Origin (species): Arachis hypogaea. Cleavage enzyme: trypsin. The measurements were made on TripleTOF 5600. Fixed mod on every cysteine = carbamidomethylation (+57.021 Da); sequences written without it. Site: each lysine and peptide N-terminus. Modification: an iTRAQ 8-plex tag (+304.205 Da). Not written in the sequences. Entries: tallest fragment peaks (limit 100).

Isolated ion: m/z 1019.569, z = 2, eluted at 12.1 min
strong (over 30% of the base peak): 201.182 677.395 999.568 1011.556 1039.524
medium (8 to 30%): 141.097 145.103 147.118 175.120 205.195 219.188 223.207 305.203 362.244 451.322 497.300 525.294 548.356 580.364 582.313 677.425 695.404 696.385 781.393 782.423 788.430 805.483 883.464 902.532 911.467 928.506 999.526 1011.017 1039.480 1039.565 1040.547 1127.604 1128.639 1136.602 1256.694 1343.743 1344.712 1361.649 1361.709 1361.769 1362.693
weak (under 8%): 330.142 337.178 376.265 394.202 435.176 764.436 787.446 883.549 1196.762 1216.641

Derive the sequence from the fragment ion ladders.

Neutral mass 2037.123 Da (precursor m/z 1019.569, 2+).

Beginning at water plus a proton (19.018), read the y ions from the C-terminus:
y1 451.322: +432.304 = K(+304.21)
y2 580.364: +129.042 = E
y3 677.425: +97.061 = P
y4 805.483: +128.058 = Q
y5 902.532: +97.049 = P
y6 999.568: +97.036 = P
From the last y ion to the intact peptide (MH+): 1038.56 = an open gap

From the N-terminus, the b series, with one proton (1.007) as its origin:
b2 525.294: +524.287 = perhaps G + Y, after taking off the terminal +304.21 (order unknown)
b3 582.313: +57.019 = G
b4 695.404: +113.091 = L/I
b5 782.423: +87.019 = S
b6 911.467: +129.044 = E
b7 1039.524: +128.057 = Q

From these steps alone: [524.287]GLSEQPPQPEK. Leu and Ile weigh the same, so both are written L.

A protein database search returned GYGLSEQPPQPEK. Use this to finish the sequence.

Gap 524.287 -> (+304.21)-GY (524.290)
The peptide's calculated mass is 2037.099 Da.

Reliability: firm
Peak identities: 451.322 -> y1, 580.364 -> y2, 677.425 -> y3, 805.483 -> y4, 902.532 -> y5, 999.568 -> y6, 1256.694 -> y8, 1343.743 -> y9, 525.294 -> b2, 582.313 -> b3, 695.404 -> b4, 782.423 -> b5, 911.467 -> b6, 1039.524 -> b7, 1136.602 -> b8, 1361.709 -> b10, 787.446 -> y4-H2O, 788.430 -> y4-NH3, 677.395 -> b4-H2O, 764.436 -> b5-H2O, 1216.641 -> b9-NH3, 497.300 -> a2